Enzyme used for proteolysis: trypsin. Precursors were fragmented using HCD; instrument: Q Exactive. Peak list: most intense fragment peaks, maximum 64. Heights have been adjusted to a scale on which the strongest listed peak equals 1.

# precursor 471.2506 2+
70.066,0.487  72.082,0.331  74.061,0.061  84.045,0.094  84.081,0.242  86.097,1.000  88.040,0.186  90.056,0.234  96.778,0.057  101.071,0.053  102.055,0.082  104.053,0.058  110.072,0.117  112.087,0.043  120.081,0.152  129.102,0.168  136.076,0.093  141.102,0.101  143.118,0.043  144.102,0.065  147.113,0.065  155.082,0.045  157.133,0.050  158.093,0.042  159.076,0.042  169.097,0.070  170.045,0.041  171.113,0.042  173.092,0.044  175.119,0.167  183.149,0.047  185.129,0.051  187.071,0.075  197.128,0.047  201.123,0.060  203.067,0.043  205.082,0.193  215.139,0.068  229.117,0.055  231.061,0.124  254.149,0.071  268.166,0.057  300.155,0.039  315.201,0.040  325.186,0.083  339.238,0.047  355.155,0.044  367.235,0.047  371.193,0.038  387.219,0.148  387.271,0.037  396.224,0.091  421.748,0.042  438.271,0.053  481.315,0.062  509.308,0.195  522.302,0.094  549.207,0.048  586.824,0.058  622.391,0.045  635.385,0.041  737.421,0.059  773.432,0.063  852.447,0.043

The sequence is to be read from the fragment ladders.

Precursor m/z 471.2506, charge 2+, neutral mass 940.487 Da.

The b ladder begins at 1.007 (a proton) and is read from the N-terminus:
b? 268.166: +267.159 = a gap, not read here
b? 367.235: +99.069 = V
b? 438.271: +71.036 = A
b? 509.308: +71.037 = A
b? 622.391: +113.083 = L/I
b? 737.421: +115.030 = D
b? 852.447: +115.026 = D
Step from the final b ion to the whole peptide (MH+ - H2O): 71.04 = A

What the steps support is [gap 267.159]VAALDDA; they leave the rest open. L stands for leucine or isoleucine, which have the same mass.

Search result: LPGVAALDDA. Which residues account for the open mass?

LPG weighs 267.158, for the gap of 267.159.
Calculated mass 940.487 Da; observed 940.487 Da.

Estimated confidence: 0.99
Assigned peaks: {"70.066": "P immonium", "72.082": "V immonium", "86.097": "L/I immonium", "88.040": "D immonium", "90.056": "y(1)", "143.118": "int(VA-CO)", "155.082": "int(PG)", "157.133": "int(AL-CO)", "171.113": "int(VA)", "183.149": "a(2)", "185.129": "int(AL)", "187.071": "y(2)-H2O", "201.123": "int(LD-CO)", "203.067": "int(DD-CO)", "205.082": "y(2)", "229.117": "int(LD)", "231.061": "int(DD)", "254.149": "int(PGV)", "268.166": "b(3)", "300.155": "int(ALD)", "325.186": "int(PGVA)", "339.238": "a(4)", "367.235": "b(4)", "371.193": "int(AALD)", "396.224": "int(PGVAA)", "438.271": "b(5)", "481.315": "a(6)", "509.308": "b(6)", "622.391": "b(7)", "737.421": "b(8)", "852.447": "b(9)"}